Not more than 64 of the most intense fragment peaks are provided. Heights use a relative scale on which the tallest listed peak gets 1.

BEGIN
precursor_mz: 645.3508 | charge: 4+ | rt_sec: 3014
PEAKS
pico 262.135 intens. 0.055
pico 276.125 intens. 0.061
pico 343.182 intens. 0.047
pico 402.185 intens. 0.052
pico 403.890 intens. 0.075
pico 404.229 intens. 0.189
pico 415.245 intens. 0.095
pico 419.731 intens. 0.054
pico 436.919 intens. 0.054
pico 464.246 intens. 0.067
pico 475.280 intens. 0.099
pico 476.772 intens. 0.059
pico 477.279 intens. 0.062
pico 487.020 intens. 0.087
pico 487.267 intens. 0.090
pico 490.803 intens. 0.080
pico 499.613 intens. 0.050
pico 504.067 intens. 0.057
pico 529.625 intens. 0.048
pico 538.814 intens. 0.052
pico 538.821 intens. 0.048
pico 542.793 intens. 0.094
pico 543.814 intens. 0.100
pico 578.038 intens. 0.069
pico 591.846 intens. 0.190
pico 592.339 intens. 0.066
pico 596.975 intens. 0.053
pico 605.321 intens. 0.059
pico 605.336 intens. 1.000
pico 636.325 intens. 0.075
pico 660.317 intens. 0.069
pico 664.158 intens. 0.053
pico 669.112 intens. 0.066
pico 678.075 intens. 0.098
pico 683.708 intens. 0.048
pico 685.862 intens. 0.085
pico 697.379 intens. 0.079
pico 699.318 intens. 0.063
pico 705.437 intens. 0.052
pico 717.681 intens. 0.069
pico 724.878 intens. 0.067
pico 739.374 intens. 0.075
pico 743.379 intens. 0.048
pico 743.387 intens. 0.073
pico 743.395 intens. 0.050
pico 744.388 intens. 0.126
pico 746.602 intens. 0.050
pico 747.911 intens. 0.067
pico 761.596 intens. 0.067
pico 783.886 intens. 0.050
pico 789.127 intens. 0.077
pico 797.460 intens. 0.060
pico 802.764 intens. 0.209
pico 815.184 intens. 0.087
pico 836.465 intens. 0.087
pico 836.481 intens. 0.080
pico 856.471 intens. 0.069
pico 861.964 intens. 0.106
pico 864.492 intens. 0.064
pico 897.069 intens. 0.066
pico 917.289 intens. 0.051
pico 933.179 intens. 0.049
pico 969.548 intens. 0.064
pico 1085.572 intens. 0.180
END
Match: ATDWRLILDWVPYINGKFKKD
Confidence: 0.99
Mods: none
Monoisotopic mass: 2577.3744 Da
Intensity explained: 39%
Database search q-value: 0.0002
Protein match: Cytochrome b-c1 complex subunit 10 (Uqcr11, Q9CPX8)
Location: 35-55
Protein's organism: Mus musculus
Fragment assignments:
- 262.135: y2
- 403.890: y10^3
- 419.731: b7-18^2
- 436.919: y11^3
- 475.280: y8^2
- 476.772: b8-17^2
- 542.793: b9^2
- 605.336: y10^2
- 724.878: b12-18^2
- 743.387: b6
- 747.911: y12^2
- 802.764: y19^3
- 836.465: y7
- 856.471: b7
- 861.964: y14^2
- 969.548: b8

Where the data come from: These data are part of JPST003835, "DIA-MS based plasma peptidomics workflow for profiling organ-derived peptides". Species: Mus musculus. Protease: none. The mass spectrometer used for acquisition was timsTOF HT.